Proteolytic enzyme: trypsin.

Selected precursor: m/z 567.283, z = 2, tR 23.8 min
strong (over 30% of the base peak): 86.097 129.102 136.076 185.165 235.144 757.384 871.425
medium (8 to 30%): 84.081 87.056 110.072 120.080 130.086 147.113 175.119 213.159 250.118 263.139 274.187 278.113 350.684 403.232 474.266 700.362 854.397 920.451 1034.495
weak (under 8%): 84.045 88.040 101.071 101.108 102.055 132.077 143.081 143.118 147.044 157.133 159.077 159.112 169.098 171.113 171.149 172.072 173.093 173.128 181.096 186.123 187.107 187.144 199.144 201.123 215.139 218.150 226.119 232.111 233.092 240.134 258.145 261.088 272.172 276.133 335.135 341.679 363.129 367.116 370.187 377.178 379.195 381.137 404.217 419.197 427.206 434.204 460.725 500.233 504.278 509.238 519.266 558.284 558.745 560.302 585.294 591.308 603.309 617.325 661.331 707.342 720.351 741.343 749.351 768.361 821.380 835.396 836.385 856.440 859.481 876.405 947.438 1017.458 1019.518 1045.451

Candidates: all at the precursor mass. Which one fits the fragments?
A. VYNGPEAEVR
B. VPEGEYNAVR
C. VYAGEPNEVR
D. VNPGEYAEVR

Candidate A: VYNGPEAEVR. How many b and y ions does each candidate match? 14 for A, 3 for B, 6 for C and 7 for D.

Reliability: 0.99
Peak identities:
m/z 235.144: a2
m/z 136.076: imm Y
m/z 871.425: y8
m/z 757.384: y7
m/z 700.362: y6
m/z 263.139: b2
m/z 350.684: y6^2
m/z 175.119: y1
m/z 854.397: y8-NH3
m/z 278.113: internal YN
m/z 474.266: y4
m/z 87.056: imm N
m/z 274.187: y2
m/z 250.118: internal YN-CO
m/z 403.232: y3
m/z 1034.495: y9
m/z 1017.458: y9-NH3
m/z 102.055: imm E
m/z 84.045: imm E-H2O
m/z 603.309: y5
m/z 509.238: y9-NH3^2
m/z 379.195: y7^2
m/z 341.679: y6-H2O^2
m/z 335.135: internal YNG
m/z 370.187: y7-H2O^2
m/z 172.072: internal NG
m/z 585.294: y5-H2O
m/z 434.204: b4
m/z 377.178: b3